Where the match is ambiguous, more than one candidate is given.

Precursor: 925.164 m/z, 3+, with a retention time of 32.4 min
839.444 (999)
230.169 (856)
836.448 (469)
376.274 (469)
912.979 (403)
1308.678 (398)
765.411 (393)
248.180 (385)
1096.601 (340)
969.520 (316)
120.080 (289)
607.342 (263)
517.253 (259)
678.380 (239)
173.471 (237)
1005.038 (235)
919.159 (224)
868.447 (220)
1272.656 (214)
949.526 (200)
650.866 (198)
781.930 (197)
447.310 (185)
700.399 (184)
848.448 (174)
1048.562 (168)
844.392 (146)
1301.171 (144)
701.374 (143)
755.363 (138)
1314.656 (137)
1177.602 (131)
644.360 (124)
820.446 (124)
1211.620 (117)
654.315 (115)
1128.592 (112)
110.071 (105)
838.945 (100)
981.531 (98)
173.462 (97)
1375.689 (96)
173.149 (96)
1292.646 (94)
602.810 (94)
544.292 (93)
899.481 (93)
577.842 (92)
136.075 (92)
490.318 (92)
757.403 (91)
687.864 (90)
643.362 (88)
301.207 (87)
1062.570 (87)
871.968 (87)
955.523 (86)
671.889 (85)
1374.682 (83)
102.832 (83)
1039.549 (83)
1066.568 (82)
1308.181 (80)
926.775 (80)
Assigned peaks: 120.08 [F immonium], 136.08 [Y immonium], 230.17 [tag ion], 301.21 [b1], 376.27 [y1], 447.31 [y2], 544.29 [b3], 607.34 [y3], 643.36 [b4], 650.87 [b7^2], 678.38 [y4], 700.40 [b8^2], 757.40 [b5], 765.41 [y5], 781.93 [b9^2], 836.45 [y6], 839.44 [b10^2], 912.98 [b11^2], 919.16 [prec-H2O^3], 949.53 [y7], 969.52 [b12^2], 1005.04 [b13^2], 1039.55 [b14-H2O^2], 1048.56 [b14^2], 1096.60 [y8], 1211.62 [y9], 1374.68 [y10], 1375.69 [y10 M+1]
Match: [TMT6plex]-ANEVNK[TMT6plex]E[Carbamidomethyl]VYDFLASAC[Carbamidomethyl]AK[TMT6plex] - 0.90
Formula: C114[13C]12H200N27[15N]3O37S; Theoretical neutral mass: 2772.4725 Da; Intensity explained: 60%; Bonds covered: 15 of 17; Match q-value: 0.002

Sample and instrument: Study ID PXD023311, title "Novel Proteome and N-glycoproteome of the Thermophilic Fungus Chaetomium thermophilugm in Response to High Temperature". The biological material was derived from Thermochaetoides thermophila. Conditions of this sample: strain: CGMCC 3.17990; material: mycelium; medium: CCM medium; time: 3 days growth; temperature: 30, 50 and 55 °C mixed in one TMT set; fraction: 7. Proteins were subjected to digestion with trypsin. Tandem mass spectra were obtained on Q Exactive Plus by means of HCD fragmentation.